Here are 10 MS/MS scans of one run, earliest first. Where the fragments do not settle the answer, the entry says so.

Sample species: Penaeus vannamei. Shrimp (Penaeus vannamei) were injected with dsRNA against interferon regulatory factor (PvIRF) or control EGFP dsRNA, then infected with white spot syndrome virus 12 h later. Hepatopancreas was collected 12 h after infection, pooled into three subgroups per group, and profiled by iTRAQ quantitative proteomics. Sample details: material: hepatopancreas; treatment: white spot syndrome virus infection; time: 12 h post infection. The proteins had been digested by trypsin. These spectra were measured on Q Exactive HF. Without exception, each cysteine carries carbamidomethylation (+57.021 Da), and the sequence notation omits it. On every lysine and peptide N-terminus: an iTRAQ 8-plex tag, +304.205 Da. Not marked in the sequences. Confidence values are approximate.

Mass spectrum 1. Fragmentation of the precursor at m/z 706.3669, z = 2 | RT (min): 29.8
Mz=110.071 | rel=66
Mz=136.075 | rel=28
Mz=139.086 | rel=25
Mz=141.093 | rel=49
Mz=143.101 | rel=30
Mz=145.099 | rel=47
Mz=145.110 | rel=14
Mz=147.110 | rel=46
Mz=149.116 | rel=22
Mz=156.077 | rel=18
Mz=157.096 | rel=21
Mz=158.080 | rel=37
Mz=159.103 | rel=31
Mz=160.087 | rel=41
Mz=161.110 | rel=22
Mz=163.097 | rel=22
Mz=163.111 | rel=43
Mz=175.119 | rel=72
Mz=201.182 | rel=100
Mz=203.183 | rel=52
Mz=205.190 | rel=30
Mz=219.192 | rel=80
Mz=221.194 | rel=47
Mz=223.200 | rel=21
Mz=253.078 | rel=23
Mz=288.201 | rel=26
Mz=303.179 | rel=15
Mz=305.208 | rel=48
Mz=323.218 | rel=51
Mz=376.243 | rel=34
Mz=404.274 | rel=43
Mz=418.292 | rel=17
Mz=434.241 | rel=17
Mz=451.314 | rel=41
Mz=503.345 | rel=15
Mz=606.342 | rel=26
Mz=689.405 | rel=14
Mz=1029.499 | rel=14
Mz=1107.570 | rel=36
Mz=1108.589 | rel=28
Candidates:
  TEAPEYELR, 0.35
Measured neutral mass: 1410.719 Da
Fragment annotation: 175.119 [y1] | 288.201 [y2] | 606.342 [b3] | 136.075 [imm(Y)]

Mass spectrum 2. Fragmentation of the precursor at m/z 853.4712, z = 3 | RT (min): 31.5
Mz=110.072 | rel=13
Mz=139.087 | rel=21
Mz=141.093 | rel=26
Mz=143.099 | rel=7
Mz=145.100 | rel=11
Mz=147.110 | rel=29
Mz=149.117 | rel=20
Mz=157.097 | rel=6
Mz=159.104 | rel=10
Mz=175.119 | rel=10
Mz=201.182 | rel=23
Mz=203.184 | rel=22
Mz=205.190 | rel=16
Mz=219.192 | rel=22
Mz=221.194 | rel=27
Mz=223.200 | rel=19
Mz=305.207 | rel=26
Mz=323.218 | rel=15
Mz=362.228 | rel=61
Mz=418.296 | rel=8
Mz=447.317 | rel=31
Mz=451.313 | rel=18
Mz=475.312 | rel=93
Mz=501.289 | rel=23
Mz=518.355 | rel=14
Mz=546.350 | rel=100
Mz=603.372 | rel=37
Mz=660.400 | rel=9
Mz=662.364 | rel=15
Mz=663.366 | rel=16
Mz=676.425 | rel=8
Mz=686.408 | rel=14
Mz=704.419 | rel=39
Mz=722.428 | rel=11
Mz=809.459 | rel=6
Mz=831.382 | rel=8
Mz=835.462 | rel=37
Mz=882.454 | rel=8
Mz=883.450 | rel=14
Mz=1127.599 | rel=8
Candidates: no confident match
Measured neutral mass: 2557.392 Da

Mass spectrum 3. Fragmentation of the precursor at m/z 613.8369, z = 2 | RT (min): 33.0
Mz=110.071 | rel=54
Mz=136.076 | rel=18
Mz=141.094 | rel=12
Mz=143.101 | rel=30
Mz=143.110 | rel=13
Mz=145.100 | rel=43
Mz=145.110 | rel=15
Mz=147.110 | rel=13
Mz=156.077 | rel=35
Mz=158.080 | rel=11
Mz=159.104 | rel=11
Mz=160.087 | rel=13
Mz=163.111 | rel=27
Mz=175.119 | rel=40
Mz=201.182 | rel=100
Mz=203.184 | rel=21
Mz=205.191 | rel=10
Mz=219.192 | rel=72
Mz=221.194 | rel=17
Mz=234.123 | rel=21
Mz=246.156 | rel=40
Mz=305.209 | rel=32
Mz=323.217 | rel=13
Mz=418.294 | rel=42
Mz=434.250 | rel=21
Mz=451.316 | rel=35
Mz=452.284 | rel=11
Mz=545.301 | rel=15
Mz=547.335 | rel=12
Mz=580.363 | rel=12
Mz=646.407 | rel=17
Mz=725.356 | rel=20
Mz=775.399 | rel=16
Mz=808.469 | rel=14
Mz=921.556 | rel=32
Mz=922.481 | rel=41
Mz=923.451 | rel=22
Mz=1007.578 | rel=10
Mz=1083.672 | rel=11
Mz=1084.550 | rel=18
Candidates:
  FTEGIEAR, 0.65
Measured neutral mass: 1225.659 Da
Fragment annotation: 175.119 [y1] | 246.156 [y2] | 545.301 [y5] | 775.399 [y7] | 452.284 [b1]

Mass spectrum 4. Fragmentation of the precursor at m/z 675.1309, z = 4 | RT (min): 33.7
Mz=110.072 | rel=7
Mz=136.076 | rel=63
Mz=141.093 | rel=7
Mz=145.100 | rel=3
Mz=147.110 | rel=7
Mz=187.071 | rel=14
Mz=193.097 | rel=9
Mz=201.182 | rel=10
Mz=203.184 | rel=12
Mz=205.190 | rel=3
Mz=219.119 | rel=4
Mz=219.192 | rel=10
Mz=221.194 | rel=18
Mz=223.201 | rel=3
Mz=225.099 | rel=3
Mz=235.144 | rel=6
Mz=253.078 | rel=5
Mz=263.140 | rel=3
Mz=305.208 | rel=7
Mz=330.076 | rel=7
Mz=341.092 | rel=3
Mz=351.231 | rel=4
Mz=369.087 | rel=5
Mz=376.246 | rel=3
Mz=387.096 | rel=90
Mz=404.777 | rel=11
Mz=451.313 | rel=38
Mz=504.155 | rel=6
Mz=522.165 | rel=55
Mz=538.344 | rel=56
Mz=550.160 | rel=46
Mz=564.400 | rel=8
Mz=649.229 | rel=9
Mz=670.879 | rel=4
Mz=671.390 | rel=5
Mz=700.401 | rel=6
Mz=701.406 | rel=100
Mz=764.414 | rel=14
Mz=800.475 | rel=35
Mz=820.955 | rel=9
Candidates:
  AKPGSEYGELIENHIK, 0.80
Measured neutral mass: 2696.494 Da
Fragment annotation: 451.313 [y1] | 564.400 [y2] | 351.231 [y3^2] | 376.246 [b1] | 404.777 [b2^2] | 671.390 [b7^2] | 764.414 [b9^2] | 820.955 [b10^2] | 670.879 [parent-NH3^4] | 110.072 [imm(H)] | 136.076 [imm(Y)]

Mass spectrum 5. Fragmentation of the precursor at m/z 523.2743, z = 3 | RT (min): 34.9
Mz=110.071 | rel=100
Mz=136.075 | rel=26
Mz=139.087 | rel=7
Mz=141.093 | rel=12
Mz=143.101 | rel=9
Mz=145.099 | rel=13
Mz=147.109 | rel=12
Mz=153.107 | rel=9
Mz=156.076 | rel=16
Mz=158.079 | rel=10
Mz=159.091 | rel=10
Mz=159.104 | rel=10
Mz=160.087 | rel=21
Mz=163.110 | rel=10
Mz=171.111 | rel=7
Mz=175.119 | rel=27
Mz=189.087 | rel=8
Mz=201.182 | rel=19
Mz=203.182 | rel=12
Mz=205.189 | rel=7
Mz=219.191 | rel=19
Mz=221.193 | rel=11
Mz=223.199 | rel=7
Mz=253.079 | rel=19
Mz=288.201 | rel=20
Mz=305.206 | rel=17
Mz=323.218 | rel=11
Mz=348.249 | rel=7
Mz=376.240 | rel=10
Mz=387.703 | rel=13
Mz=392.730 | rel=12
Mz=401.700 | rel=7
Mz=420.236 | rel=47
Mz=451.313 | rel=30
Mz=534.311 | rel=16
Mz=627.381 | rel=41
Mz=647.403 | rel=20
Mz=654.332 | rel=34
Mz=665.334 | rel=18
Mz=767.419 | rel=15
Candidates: no reliable match
Measured neutral mass: 1566.801 Da

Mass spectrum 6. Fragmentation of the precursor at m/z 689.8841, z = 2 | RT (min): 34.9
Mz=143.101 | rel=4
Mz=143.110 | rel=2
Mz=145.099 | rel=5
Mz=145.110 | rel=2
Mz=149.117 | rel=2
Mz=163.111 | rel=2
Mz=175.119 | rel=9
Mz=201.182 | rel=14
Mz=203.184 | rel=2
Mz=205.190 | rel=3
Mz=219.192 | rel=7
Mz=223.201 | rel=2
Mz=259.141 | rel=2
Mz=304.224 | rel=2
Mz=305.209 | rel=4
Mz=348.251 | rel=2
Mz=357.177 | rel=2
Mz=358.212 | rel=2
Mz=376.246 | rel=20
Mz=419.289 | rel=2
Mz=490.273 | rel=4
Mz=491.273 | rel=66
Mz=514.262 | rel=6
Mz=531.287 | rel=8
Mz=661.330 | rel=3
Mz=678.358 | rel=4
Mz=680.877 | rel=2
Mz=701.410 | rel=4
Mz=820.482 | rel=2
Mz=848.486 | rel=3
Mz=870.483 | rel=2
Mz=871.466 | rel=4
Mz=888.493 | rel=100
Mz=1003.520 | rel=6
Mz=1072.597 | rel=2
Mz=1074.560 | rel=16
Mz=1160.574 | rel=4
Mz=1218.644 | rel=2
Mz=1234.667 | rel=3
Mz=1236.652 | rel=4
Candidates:
  ADPIFPSATR, 0.80
Measured neutral mass: 1377.754 Da
Fragment annotation: 175.119 [y1] | 531.287 [y5] | 678.358 [y6] | 888.493 [y8] | 1003.520 [y9] | 376.246 [b1] | 491.273 [b2] | 701.410 [b4] | 848.486 [b5] | 259.141 [y2-NH3] | 514.262 [y5-NH3] | 661.330 [y6-NH3] | 870.483 [y8-H2O] | 871.466 [y8-NH3] | 348.251 [a1] | 820.482 [a5] | 680.877 [parent-H2O^2] | 357.177 [int(PSAT)] | 358.212 [int(PIF)]

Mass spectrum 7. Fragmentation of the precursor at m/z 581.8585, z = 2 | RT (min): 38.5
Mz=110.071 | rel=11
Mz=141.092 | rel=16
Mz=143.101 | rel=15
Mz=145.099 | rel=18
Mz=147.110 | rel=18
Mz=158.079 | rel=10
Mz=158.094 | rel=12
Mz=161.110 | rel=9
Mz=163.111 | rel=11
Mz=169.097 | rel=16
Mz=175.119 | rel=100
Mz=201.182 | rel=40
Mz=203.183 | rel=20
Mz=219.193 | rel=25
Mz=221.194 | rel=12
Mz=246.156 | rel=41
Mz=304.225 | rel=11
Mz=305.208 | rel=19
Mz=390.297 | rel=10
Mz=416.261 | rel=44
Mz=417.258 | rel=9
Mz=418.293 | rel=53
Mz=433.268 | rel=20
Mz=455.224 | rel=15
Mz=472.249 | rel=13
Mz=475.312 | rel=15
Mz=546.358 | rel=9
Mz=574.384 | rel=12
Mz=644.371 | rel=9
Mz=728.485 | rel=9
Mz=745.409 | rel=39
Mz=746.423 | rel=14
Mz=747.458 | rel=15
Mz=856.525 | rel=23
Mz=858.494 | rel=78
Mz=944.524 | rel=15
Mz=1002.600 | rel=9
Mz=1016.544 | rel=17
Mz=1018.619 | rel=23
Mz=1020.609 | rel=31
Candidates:
  ITLDQLR, 0.40
Measured neutral mass: 1161.702 Da
Fragment annotation: 175.119 [y1] | 416.261 [y3] | 644.371 [y5] | 745.409 [y6] | 418.293 [b1] | 747.458 [b4] | 158.094 [y1-NH3] | 858.494 [b5-NH3] | 390.297 [a1]

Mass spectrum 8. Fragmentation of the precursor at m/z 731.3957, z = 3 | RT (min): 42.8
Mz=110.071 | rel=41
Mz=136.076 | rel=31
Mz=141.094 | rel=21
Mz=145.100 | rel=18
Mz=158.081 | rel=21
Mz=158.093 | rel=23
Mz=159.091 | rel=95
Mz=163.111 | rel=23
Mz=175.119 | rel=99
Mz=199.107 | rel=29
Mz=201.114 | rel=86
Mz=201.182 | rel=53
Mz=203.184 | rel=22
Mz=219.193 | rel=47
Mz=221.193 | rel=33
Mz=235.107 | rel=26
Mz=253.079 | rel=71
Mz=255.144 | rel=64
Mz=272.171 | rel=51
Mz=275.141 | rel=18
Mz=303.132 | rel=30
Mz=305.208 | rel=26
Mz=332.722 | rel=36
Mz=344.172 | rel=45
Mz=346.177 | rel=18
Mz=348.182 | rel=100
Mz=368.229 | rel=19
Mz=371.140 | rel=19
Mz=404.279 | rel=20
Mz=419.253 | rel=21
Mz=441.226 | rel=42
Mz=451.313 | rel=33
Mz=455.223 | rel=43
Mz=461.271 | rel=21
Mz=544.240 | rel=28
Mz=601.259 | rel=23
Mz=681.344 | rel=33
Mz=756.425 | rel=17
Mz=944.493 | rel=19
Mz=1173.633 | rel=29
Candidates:
  NFDWQFTVADGRK, 0.30
Measured neutral mass: 2191.165 Da
Fragment annotation: 451.313 [y1] | 332.722 [y3^2] | 756.425 [y10^2] | 419.253 [b1] | 681.344 [b3] | 159.091 [imm(W)]

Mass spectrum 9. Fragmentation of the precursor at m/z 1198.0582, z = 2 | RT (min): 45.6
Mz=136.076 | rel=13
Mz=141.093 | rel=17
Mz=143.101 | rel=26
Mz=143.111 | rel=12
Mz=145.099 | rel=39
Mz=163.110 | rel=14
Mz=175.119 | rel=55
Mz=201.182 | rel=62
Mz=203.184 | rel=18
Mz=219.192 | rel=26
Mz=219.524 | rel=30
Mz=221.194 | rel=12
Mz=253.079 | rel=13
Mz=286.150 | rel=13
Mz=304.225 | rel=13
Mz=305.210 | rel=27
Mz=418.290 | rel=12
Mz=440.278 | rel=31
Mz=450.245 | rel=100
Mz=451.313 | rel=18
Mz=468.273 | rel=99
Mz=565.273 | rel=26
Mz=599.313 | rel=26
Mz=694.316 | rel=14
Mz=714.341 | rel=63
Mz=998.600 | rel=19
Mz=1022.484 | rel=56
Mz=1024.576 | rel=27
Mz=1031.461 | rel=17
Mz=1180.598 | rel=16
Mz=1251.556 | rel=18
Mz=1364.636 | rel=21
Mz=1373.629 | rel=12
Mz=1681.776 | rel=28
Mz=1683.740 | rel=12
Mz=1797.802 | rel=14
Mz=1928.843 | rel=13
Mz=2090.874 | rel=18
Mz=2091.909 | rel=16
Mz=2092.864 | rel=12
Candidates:
  YMDSTELNDNTLEDFQR, 0.99
Calculated mass: 2394.0952 Da; Measured neutral mass: 2394.102 Da; Order taken from the database: S4-E6, N8-D9, N10-L12, F15-Q16
Fragment annotation: 175.119 [y1] | 450.245 [y3] | 565.273 [y4] | 694.316 [y5] | 1022.484 [y8] | 1251.556 [y10] | 1364.636 [y11] | 1681.776 [y14] | 468.273 [b1] | 599.313 [b2] | 714.341 [b3] | 1031.461 [b6] | 1373.629 [b9] | 286.150 [y2-NH3] | 1928.843 [b14-NH3] | 440.278 [a1] | 136.076 [imm(Y)] | 305.210 [tag ion]

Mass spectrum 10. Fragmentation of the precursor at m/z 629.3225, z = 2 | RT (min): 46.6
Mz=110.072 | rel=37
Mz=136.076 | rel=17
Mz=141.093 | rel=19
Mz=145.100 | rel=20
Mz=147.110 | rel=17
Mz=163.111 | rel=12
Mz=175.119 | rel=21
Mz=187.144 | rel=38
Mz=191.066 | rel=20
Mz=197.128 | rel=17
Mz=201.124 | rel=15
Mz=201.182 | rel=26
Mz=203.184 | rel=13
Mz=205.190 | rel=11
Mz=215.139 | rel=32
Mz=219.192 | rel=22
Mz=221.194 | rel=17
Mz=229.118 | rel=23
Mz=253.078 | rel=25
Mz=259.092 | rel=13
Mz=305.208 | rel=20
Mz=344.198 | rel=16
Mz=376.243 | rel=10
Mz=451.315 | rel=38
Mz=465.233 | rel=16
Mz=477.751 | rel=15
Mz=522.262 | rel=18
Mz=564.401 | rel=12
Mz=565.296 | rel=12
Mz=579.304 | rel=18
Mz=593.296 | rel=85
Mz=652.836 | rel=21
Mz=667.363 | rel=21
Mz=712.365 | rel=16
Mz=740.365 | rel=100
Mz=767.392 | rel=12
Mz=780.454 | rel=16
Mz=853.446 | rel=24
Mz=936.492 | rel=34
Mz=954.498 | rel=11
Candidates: unknown
Measured neutral mass: 1256.630 Da